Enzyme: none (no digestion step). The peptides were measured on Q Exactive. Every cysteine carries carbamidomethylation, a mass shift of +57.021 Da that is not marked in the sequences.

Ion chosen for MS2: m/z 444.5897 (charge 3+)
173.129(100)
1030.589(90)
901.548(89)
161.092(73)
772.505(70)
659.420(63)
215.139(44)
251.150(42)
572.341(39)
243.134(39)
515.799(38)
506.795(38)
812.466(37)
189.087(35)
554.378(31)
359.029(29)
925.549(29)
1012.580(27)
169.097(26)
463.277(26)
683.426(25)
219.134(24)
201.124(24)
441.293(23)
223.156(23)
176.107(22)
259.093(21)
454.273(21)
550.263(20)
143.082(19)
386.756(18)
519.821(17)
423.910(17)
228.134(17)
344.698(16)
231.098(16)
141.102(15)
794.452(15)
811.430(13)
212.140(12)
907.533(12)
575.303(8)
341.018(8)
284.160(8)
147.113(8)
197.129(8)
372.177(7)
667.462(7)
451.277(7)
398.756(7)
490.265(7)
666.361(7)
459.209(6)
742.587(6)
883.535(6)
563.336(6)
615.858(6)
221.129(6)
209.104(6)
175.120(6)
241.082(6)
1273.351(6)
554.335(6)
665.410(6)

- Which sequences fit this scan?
  TSIEELGRVKLS
Reliability: confident, 99%

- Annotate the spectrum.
  219.134 -> y2, 659.420 -> y6, 772.505 -> y7, 386.756 -> y7^2, 901.548 -> y8, 451.277 -> y8^2, 1030.589 -> y9, 515.799 -> y9^2, 572.341 -> y10^2, 615.858 -> y11^2, 189.087 -> b2, 201.124 -> y2-H2O, 215.139 -> y4-NH3^2, 883.535 -> y8-H2O, 1012.580 -> y9-H2O, 506.795 -> y9-H2O^2, 563.336 -> y10-H2O^2, 284.160 -> b3-H2O, 161.092 -> a2, 231.098 -> internal EE-CO, 241.082 -> internal EE-H2O, 243.134 -> internal IE, 259.093 -> internal EE, 372.177 -> internal IEE, 441.293 -> internal GRVK, 459.209 -> internal SIEE

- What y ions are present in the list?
  y2, y6, y7, y8, y9, y10 and y11.

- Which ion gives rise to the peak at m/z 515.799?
  m/z 515.799 = y9^2; the last 9 residues (EELGRVKLS), charge 2+.